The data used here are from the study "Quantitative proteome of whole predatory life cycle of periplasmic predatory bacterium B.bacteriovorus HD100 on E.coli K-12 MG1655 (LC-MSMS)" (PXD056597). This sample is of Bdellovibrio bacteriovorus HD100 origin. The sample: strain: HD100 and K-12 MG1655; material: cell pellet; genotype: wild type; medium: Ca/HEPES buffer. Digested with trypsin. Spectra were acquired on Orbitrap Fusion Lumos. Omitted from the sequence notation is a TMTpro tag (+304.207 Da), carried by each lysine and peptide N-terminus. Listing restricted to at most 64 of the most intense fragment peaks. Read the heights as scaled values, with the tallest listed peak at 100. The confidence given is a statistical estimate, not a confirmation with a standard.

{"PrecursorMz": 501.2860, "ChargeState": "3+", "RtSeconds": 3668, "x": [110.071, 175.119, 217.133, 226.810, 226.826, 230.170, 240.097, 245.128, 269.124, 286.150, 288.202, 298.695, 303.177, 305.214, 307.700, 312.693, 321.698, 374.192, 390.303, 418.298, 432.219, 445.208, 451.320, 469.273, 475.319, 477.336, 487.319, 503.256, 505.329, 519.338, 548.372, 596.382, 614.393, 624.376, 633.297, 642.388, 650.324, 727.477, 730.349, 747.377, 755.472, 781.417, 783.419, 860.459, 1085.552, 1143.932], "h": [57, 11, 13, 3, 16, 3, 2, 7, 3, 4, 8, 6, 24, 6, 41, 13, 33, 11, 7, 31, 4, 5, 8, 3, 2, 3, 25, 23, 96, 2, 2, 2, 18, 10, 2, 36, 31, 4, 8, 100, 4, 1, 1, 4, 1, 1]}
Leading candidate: LSHLPFAEQR
Match confidence: 99%
Mods: only the fixed ones | Molecular formula: C62[13C]7H109N17[15N]2O18 | Calculated mass: 1500.8374 Da | Precursor mass error: -0.8 ppm | Backbone bonds with an ion: 9 of 9 | Protein match: Methyltransferase (Bd1029, Q6MP37) | Protein's organism: Bdellovibrio bacteriovorus | Neutral mass: 1500.836 Da
What each peak is:
175.119 → y1+
303.177 → y2+
432.219 → y3+
503.256 → y4+
650.324 → y5+
747.377 → y6+
374.192 → y6++
860.459 → y7+
418.298 → b1+
505.329 → b2+
642.388 → b3+
321.698 → b3++
755.472 → b4+
286.150 → y2-NH3+
633.297 → y5-NH3+
730.349 → y6-NH3+
487.319 → b2-H2O+
624.376 → b3-H2O+
312.693 → b3-H2O++
390.303 → a1+
477.336 → a2+
614.393 → a3+
727.477 → a4+
217.133 → int(PF-CO)
245.128 → int(PF)
445.208 → int(PFAE)
110.071 → imm(H)
305.214 → cleaved tag